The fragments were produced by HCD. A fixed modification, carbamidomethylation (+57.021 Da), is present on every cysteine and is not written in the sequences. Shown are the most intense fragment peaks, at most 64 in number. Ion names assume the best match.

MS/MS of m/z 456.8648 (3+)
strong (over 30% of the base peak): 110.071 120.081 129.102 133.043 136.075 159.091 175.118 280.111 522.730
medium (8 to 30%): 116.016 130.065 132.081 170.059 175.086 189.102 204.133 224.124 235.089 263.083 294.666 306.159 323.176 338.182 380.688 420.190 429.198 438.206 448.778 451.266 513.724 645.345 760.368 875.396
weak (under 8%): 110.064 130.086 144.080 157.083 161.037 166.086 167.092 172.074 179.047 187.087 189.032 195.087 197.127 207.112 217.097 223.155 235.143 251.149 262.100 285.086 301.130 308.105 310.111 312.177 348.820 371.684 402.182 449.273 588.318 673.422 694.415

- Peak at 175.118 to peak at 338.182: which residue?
  The separation is 163.064, consistent with tyrosine (Y) at residue mass 163.063.

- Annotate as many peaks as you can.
  175.118 -> y(1) | 338.182 -> y(2) | 451.266 -> y(3) | 588.318 -> y(4) | 294.666 -> y(4)++ | 645.345 -> y(5) | 323.176 -> y(5)++ | 760.368 -> y(6) | 380.688 -> y(6)++ | 875.396 -> y(7) | 438.206 -> y(7)++ | 308.105 -> b(2) | 429.198 -> y(7)-H2O++ | 522.730 -> y(8)-NH3++ | 133.043 -> a(1) | 280.111 -> a(2) | 167.092 -> int. GH-CO | 195.087 -> int. GH | 223.155 -> int. HL-CO | 251.149 -> int. HL | 310.111 -> int. N[Deamidated]GH | 110.071 -> immonium H | 120.081 -> immonium F | 136.075 -> immonium Y | 159.091 -> immonium W

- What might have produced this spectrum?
  * CFWDN[Deamidated]GHLYR: 99%

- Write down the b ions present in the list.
  b2.

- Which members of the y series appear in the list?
  y1, y2, y3, y4, y5, y6 and y7.

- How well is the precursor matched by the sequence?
  Taking 456.8645 as the calculated m/z, the error equals +0.6 ppm.